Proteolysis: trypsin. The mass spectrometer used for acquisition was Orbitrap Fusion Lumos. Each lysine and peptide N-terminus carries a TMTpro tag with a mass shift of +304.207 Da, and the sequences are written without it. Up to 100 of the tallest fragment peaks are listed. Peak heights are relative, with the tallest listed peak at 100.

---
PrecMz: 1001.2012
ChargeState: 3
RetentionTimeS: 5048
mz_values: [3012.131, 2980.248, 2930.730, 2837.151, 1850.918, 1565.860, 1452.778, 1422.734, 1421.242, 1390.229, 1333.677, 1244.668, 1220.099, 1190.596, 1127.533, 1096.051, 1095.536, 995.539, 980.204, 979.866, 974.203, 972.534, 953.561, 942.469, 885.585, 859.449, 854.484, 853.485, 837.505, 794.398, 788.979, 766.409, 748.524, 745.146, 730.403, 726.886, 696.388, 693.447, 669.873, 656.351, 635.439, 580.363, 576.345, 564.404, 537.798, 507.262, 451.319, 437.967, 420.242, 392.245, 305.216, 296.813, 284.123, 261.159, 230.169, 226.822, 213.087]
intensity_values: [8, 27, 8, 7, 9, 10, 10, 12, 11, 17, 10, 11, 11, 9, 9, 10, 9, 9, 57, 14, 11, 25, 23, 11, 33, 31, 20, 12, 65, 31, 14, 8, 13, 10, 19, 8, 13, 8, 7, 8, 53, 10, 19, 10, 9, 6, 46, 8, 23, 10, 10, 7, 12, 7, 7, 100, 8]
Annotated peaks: y3 (635.439), y1 (451.319), y5 (885.585), b5 (794.398), b1 (420.242), b5-CH4SO (730.403), y7^2 (576.345), parent-CH4SO^3 (979.866), y4 (748.524), int PDA (284.123), a1 (392.245), y11 (1565.860), y2 (564.404), y10 (1452.778), tag ion (305.216), b15 (1850.918), b18^2 (1127.533), b9 (1190.596), parent-NH3^3 (995.539), a5 (766.409), y10^2 (726.886)
Sequences that fit:
#1 DM[Oxidation]GGLPDALFVIDADHEHIAIK	0.99
Molecular formula: C122[13C]14H215N29[15N]4O40S | Mass error: -1.9 ppm | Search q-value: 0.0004